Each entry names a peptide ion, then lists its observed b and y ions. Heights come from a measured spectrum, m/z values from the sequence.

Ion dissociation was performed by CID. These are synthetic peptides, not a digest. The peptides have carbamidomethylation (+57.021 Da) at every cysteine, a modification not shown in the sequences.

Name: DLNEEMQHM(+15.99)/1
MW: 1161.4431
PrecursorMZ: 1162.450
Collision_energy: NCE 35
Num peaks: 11
431.171 2 y3
472.204 2 b4
562.211 9 y4
601.246 7 b5
691.254 6 y5
732.287 11 b6
820.296 4 y6
860.345 13 b7
934.339 9 y7
997.404 100 b8
1047.423 25 y8

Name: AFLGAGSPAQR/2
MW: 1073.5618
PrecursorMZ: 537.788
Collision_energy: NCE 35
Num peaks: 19
175.119 2 y1
219.113 24 b2
303.178 2 y2
332.197 22 b3
372.193 1 y8++
389.218 11 b4
428.735 85 y9++
460.255 57 b5
471.267 47 y4
502.270 4 y10++
517.277 17 b6
558.299 26 y5
604.309 22 b7
615.321 100 y6
686.358 22 y7
743.379 83 y8
772.399 1 b9
856.464 18 y9
900.457 6 b10

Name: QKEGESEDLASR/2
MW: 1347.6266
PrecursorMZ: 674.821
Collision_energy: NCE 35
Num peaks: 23
257.161 4 b2
262.151 11 y2
333.188 17 y3
386.203 13 b3
443.225 1 b4
446.272 78 y4
544.249 1 b10++
546.744 2 y10++
561.299 28 y5
572.267 9 b5
610.791 28 y11++
659.299 3 b6
690.342 18 y6
777.374 85 y7
788.342 4 b7
903.369 22 b8
906.416 12 y8
963.438 73 y9
1016.453 2 b9
1087.490 5 b10
1092.480 100 y10
1174.522 3 b11
1220.575 1 y11

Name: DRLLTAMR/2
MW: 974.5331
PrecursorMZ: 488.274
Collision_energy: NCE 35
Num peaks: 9
175.119 4 y1
272.135 2 b2
377.197 2 y3
430.760 100 y7++
478.244 4 y4
591.328 5 y5
670.388 4 b6
704.412 8 y6
801.429 7 b7

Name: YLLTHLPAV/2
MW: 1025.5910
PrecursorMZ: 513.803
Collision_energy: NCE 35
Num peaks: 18
189.123 3 y2
277.155 46 b2
286.176 23 y3
375.729 3 y7++
390.239 6 b3
399.260 17 y4
419.745 15 b7++
432.271 2 y8++
455.263 60 b8++
491.286 21 b4
536.319 5 y5
628.345 6 b5
637.367 23 y6
741.429 40 b6
750.451 100 y7
838.482 4 b7
863.535 4 y8
909.519 34 b8